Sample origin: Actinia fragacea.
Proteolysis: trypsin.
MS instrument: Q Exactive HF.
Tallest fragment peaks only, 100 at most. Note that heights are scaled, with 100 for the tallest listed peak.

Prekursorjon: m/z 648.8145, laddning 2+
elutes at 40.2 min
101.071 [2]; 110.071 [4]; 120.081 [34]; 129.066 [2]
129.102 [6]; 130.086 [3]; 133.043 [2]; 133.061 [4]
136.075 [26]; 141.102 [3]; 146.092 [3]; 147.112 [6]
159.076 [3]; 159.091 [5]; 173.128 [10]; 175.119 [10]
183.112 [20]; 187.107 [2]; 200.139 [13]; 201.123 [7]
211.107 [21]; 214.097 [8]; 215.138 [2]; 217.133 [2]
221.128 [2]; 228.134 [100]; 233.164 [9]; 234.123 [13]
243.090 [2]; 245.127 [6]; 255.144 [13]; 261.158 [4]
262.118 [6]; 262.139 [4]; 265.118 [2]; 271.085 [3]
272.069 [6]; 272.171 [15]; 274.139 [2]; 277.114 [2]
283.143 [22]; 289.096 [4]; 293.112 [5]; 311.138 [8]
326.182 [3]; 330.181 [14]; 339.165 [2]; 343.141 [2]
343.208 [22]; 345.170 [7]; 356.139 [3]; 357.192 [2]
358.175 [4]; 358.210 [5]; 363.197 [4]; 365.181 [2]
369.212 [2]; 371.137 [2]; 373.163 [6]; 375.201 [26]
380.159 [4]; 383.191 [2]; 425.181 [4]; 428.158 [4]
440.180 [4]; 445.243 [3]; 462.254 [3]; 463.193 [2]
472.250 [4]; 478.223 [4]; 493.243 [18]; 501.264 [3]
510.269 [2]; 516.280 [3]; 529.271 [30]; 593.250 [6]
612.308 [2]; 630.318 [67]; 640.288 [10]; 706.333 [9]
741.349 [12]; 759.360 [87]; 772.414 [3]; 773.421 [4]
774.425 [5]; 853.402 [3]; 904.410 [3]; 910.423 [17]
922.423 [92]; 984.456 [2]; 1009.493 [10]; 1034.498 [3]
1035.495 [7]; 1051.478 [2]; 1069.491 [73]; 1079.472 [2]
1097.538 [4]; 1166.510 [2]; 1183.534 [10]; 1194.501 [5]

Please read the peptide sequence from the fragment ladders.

The precursor is at m/z 648.8145, its charge is 2+, and its neutral mass is 1295.614 Da.

Here is the y series, read from the C-terminus and starting from water plus a proton (19.018):
y1 175.119: +156.101 = R
y2 272.171: +97.052 = P
y3 343.208: +71.037 = A
y4 472.250: +129.042 = E
y5 529.271: +57.021 = G
y6 630.318: +101.047 = T
y7 759.360: +129.042 = E
y8 922.423: +163.063 = Y
y9 1069.491: +147.068 = F
y10 1183.534: +114.043 = N
Taking the last y ion from MH+ leaves 113.09 = L/I

We read the b series from the N-terminus, starting from a proton (1.007):
b2 228.134: +227.127 = a gap that fits A + R, or L/I + N, or Q + V (order open)
b3 375.201: +147.067 = F

The peptide assignment is LNFYETGEAPR, for which the calculated mass is 1295.615 Da. Note that the steps do not separate L from I.

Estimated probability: 99%
Interpreted peaks: 175.119 (y1); 272.171 (y2); 343.208 (y3); 472.250 (y4); 529.271 (y5); 630.318 (y6); 759.360 (y7); 922.423 (y8); 1069.491 (y9); 1183.534 (y10); 228.134 (b2); 375.201 (b3); 255.144 (y2-NH3); 326.182 (y3-NH3); 612.308 (y6-H2O); 741.349 (y7-H2O); 904.410 (y8-H2O); 1051.478 (y9-H2O); 1166.510 (y10-NH3); 211.107 (b2-NH3); 357.192 (b3-H2O); 358.175 (b3-NH3); 200.139 (a2); 159.076 (internal-TG); 234.123 (internal-NF-CO); 262.118 (internal-NF); 265.118 (internal-YE-CO); 283.143 (internal-FY-CO); 293.112 (internal-YE); 311.138 (internal-FY); 425.181 (internal-NFY); 440.180 (internal-FYE); 120.081 (imm. F); 136.075 (imm. Y)